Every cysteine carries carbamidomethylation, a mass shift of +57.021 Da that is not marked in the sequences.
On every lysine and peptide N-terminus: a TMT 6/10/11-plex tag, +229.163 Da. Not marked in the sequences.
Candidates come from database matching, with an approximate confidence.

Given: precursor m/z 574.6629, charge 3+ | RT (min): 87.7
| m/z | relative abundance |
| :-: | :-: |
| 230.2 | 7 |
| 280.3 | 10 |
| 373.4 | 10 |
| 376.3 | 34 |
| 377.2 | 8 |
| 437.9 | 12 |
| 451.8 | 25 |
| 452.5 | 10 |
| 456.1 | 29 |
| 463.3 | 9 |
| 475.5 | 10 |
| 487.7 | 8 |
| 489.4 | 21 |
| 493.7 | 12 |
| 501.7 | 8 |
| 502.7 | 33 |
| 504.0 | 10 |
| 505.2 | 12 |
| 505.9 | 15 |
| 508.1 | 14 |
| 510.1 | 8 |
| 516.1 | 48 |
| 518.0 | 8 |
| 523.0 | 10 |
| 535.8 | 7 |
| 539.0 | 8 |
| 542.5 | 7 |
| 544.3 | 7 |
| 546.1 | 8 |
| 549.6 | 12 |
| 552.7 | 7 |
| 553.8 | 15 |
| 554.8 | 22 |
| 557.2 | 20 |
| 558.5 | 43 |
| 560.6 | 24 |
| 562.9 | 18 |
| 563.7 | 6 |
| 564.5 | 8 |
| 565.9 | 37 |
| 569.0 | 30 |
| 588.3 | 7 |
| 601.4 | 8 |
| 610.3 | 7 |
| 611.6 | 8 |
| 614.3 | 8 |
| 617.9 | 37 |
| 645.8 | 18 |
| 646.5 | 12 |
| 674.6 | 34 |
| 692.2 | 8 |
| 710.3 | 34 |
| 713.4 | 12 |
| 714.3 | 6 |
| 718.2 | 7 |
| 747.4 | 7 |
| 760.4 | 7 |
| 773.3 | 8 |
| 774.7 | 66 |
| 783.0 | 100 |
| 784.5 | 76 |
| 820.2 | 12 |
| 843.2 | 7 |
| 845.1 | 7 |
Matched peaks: 451.8 [b3 2+], 475.5 [y7 2+], 516.1 [b4 2+], 645.8 [b6 2+], 710.3 [b7 2+], 773.3 [b2], 774.7 [b8 2+], 820.2 [y6]
Rank 1: KWEQIFQER 0.95
PTMs: only the fixed ones; Elemental formula: C74[13C]8H126N18[15N]2O20; Calculated mass: 1720.9666 Da; Precursor error: +0.1 ppm; Backbone bonds with an ion: 6 of 8; Protein's organism: Homo sapiens

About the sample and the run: Species of origin: Homo sapiens. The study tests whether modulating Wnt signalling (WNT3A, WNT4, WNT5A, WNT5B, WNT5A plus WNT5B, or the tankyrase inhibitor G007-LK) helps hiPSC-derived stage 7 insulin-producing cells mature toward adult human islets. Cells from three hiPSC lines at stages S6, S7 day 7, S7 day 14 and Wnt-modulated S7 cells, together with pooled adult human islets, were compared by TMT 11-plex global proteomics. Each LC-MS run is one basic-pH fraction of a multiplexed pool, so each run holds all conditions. The sample: run type: fraction series; material: hiPSC-derived pancreatic endocrine cells and adult pancreatic islets (mixed in TMT pool); extract: basic pH reversed-phase peptide fraction. The protein sample was treated with trypsin for digestion. Fragmentation was carried out by CID, with Orbitrap Fusion as the instrument. The fragment scans are low resolution (about ±0.5 m/z).